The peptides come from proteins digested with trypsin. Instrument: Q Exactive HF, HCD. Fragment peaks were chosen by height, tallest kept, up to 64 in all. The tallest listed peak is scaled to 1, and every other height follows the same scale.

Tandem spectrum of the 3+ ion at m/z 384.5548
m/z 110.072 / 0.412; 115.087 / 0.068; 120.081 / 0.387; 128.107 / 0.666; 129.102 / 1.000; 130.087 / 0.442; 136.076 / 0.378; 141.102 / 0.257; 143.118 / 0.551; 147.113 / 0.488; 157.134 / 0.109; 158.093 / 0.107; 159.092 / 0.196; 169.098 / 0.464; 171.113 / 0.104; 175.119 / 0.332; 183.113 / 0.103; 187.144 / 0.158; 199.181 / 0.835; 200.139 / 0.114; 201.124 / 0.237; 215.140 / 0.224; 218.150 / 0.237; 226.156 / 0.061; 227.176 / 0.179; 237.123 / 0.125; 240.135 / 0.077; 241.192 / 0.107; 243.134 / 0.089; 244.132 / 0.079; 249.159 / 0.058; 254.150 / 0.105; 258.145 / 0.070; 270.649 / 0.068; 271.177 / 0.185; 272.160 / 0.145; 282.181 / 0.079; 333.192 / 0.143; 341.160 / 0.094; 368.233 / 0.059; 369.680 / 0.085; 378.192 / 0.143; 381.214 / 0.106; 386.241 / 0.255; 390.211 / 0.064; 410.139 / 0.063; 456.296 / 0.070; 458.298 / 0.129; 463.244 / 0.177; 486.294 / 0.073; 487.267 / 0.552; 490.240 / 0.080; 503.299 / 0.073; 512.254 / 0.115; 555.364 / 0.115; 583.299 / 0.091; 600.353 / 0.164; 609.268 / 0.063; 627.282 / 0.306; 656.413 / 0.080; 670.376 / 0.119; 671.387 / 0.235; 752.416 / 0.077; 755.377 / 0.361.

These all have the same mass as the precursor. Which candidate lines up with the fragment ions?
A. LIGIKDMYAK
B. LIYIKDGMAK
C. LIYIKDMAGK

Choice A, LIGIKDMYAK. How many b and y ions does each candidate match? 9 for A, 4 for B and 3 for C.

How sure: 0.99
Assigned peaks: 129.102 is y1-H2O | 130.087 is y1-NH3 | 136.076 is immonium Y | 147.113 is y1 | 199.181 is a2 | 200.139 is y2-H2O | 201.124 is y2-NH3 | 218.150 is y2 | 227.176 is b2 | 369.680 is y6-NH3^2+ | 378.192 is y6^2+ | 381.214 is y3 | 410.139 is int(DMY) | 463.244 is y8^2+ | 512.254 is y4 | 609.268 is y5-H2O | 627.282 is y5 | 755.377 is y6